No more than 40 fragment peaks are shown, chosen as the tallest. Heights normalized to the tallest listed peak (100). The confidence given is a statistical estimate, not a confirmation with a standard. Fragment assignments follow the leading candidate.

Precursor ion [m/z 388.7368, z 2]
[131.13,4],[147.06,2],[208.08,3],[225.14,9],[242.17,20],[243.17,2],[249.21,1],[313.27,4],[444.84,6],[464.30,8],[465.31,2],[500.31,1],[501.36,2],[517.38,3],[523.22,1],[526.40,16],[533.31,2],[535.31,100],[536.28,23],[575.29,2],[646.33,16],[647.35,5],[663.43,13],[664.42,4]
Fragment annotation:
  464.30 y4
  535.31 y5
  663.43 y6
  242.17 b2
  313.27 b3
  646.33 y6-NH3
  225.14 b2-NH3
  500.31 b5-NH3
  465.31 y4 iso1
  536.28 y5 iso1
  647.35 y6-NH3 iso1
  664.42 y6 iso1
Suggested sequence: LQAFGLK [99%]
Chemical formula: C37H61N9O9
Calculated monoisotopic mass: 775.4592 Da
Matched intensity: 82%
Bond coverage: 3 of 6
Protein match: Large ribosomal subunit protein uL4 (rplD, P61061)
Precursor neutral mass: 775.459 Da

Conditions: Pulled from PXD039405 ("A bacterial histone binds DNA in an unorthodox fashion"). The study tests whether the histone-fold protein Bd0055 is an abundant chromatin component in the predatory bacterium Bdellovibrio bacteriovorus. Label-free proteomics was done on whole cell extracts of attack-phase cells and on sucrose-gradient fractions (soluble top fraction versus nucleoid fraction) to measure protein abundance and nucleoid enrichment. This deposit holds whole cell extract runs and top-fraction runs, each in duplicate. Conditions of this sample: organism: Bdellovibrio bacteriovorus; material: cells; extract: sucrose gradient top fraction (soluble cytosolic proteins); method: LTQ Orbitrap Velos, CID, 120 min stepped gradient. The protein sample was treated with trypsin for digestion. Fragmented by CID. Fragments were measured at unit resolution, so match them within 0.5 m/z.